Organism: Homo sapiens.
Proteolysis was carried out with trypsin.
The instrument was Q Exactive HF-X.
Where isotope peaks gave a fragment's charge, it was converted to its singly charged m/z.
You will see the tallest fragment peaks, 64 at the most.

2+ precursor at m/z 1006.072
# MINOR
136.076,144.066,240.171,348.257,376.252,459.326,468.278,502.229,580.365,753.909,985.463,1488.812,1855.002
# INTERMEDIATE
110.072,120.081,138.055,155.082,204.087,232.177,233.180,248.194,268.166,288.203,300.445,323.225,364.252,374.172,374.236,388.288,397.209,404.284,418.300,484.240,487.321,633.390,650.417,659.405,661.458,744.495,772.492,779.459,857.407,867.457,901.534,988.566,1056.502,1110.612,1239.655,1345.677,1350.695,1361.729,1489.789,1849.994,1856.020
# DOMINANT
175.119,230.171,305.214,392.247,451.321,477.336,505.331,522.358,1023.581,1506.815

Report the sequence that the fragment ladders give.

Since the precursor at m/z 1006.072 has charge 2+, its neutral mass is 2010.129 Da.

Starting from water plus a proton (19.018), the y series reads from the C-terminus:
y1 451.321: +432.303 = K(+304.21)
y2 522.358: +71.037 = A
y3 650.417: +128.059 = Q
y4 779.459: +129.042 = E
y6 1023.581: +244.122 = maybe F + P, or L/I + M; order not shown
y7 1110.612: +87.031 = S
y8 1239.655: +129.043 = E
y? 1506.815: +267.160 = an unresolved gap
From the last y ion up to MH+: 504.32 = maybe L/I + S, or T + V, after taking off the terminal +304.21; order not shown

b-ion ladder, read starting at the N-terminus, from a single proton (1.007):
b1 392.247: +391.240 = S with the terminal +304.21
b2 505.331: +113.084 = L/I
b4 659.405: +154.074 = maybe G + P; order not shown
b5 772.492: +113.087 = L/I
b6 901.534: +129.042 = E
b7 988.566: +87.032 = S
b? 1361.729: +373.163 = an unresolved gap
b? 1489.789: +128.060 = Q
Last b ion to MH+ minus water: 503.34 = maybe A + K(+304.21); order not shown

That gives (+304.21)-SL<gap 154.074>LES<gap 244.122>EQAK(+304.21); these steps do not settle the rest. Each L may be isoleucine.

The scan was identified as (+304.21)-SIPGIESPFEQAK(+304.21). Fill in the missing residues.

154.074 = PG (calculated 154.074)
244.122 = PF (calculated 244.121)
The peptide's calculated mass is 2010.128 Da.

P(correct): 99%
Interpreted peaks:
* 120.081 = imm. F
* 155.082 = int(PG)
* 268.166 = int(IPG)
* 305.214 = intact tag
* 364.252 = a1
* 374.172 = int(PFE)
* 392.247 = b1
* 397.209 = int(PGIE)
* 451.321 = y1
* 477.336 = a2
* 484.240 = int(PGIES)
* 487.321 = b2-H2O
* 502.229 = int(PFEQ)
* 505.331 = b2
* 522.358 = y2
* 633.390 = y3-NH3
* 650.417 = y3
* 659.405 = b4
* 744.495 = a5
* 753.909 = y11 2+
* 772.492 = b5
* 779.459 = y4
* 901.534 = b6
* 988.566 = b7
* 1023.581 = y6
* 1110.612 = y7
* 1239.655 = y8
* 1361.729 = b10
* 1488.812 = y11-H2O
* 1489.789 = b11
* 1506.815 = y11